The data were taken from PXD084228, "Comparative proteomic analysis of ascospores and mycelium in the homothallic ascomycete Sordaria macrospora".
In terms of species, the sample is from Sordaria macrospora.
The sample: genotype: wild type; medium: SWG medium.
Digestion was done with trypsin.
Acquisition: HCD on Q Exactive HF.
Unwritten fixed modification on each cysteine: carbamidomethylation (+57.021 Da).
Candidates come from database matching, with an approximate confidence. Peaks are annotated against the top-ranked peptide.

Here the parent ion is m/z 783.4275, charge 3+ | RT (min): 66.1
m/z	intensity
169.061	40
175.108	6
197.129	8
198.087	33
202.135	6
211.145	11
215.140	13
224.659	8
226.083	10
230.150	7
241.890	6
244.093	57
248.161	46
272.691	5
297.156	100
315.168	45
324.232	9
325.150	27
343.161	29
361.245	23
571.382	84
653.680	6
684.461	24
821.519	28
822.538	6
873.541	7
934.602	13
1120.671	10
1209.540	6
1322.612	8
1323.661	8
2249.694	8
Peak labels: [(169.061, "b2-H2O+"), (197.129, "internal IT-H2O"), (211.145, "internal LP"), (215.140, "internal IT"), (226.083, "b3-H2O+"), (230.150, "y2-H2O+"), (244.093, "b3+"), (248.161, "y2+"), (315.168, "a4+"), (325.150, "b4-H2O+"), (343.161, "b4+"), (361.245, "y3+"), (571.382, "y5+"), (684.461, "y6+"), (821.519, "y7+"), (934.602, "y8+"), (1120.671, "y9+")]
Likeliest peptide: EGGVITTQAENQWLHLPLITK (90%)
Error: +3.0 ppm; Bonds covered: 9 of 20; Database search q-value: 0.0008; Protein match: PABS domain-containing protein (SMACR_06606, A0A8S8ZQ55); Location: 192-212; Measured neutral mass: 2347.261 Da; Residues the ladder does not order: E1-G3, I5-Q12, P17-L18, T20-K21